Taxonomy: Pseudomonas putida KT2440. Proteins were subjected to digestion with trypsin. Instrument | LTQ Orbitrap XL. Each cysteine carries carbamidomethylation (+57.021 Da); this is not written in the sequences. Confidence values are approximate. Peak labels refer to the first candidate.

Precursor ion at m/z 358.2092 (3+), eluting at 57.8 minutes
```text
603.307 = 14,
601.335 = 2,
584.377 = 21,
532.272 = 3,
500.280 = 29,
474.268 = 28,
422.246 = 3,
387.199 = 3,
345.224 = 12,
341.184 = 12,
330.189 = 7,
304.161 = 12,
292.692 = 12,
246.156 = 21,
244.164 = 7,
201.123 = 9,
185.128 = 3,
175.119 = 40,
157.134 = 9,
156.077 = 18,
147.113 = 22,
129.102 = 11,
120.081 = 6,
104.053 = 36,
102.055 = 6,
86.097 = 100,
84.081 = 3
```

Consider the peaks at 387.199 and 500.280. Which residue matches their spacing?
Delta = 113.081; match: leucine or isoleucine (L/I) (residue mass 113.084).

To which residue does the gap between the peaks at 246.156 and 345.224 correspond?
They sit 99.068 apart, and that matches valine (V) (residue mass 99.068).

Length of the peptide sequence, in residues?
Residue count: 9.

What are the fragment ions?
86.097 imm(L/I), 102.055 imm(E), 175.119 y1, 246.156 y2, 345.224 y3, 387.199 b3, 474.268 y4, 500.280 b4

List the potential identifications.
* TRELVEVAR, probability 99%

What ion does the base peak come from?
m/z 86.097 is identified as imm(L/I), representing the immonium ion of leucine or isoleucine.

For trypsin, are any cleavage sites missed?
Missed after R2; count 1.